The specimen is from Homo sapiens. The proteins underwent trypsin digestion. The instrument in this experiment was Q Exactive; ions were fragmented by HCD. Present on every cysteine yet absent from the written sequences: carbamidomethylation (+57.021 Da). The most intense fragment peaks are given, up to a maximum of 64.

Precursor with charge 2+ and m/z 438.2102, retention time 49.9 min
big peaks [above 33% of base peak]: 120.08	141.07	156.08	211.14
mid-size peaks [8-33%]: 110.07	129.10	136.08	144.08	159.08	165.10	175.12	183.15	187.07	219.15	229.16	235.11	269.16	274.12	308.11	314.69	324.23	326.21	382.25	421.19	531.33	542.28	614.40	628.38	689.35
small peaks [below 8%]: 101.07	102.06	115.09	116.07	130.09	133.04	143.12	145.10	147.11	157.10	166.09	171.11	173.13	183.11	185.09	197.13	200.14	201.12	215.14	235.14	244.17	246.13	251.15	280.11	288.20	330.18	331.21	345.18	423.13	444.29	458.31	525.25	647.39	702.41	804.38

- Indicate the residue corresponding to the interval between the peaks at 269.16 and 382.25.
  Observed difference: 113.09. Matching residue: leucine or isoleucine (L/I). Residue mass: 113.08.

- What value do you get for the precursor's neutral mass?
  Result 874.406 Da; calc: (m/z − 1.00728) × 2.

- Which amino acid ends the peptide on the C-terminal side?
  H, histidine.

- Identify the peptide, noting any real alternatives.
  ADFCIIH
Probability: 0.99

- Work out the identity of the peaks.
  - 156.08: y1
- 269.16: y2
- 382.25: y3
- 542.28: y4
- 689.35: y5
- 345.18: y5^2+
- 804.38: y6
- 187.07: b2
- 251.15: y2-18
- 159.08: a2
- 421.19: internal FCI
- 423.13: internal DFC
- 110.07: imm H
- 120.08: imm F
- 133.04: imm C(cam)

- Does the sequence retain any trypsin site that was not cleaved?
  Zero.

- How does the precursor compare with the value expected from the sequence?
  The error is +5.8 ppm relative to the theoretical m/z of 438.2076.

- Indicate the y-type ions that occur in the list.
  y1, y2, y3, y4, y5 and y6.